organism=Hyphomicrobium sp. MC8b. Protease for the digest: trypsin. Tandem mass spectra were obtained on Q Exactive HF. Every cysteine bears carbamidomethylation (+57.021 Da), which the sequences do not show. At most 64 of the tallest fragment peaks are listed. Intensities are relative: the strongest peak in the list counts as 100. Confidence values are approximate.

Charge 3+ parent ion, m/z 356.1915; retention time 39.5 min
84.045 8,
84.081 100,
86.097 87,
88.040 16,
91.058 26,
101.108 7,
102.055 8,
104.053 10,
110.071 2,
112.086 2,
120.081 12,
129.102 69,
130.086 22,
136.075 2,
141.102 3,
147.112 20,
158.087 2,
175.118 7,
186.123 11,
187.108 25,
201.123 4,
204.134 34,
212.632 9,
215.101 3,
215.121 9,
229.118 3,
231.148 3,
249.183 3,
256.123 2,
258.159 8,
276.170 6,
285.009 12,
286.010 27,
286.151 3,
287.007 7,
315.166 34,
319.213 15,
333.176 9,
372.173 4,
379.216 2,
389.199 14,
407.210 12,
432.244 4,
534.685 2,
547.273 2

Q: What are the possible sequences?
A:
  KFMIDVEGK (99%)

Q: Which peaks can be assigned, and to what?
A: 84.045 imm E-H2O; 84.081 imm K-NH3; 86.097 imm L/I; 88.040 imm D; 101.108 a1; 102.055 imm E; 104.053 imm M; 120.081 imm F; 129.102 y1-H2O; 130.086 y1-NH3; 147.112 y1; 158.087 y3-H2O 2+; 186.123 y2-H2O; 187.108 y2-NH3; 201.123 internal ID-CO; 204.134 y2; 215.101 internal DV; 229.118 internal ID; 258.159 b2-H2O; 276.170 b2; 315.166 y3-H2O; 333.176 y3; 379.216 a3; 389.199 b3-H2O; 407.210 b3; 432.244 y4; 547.273 y5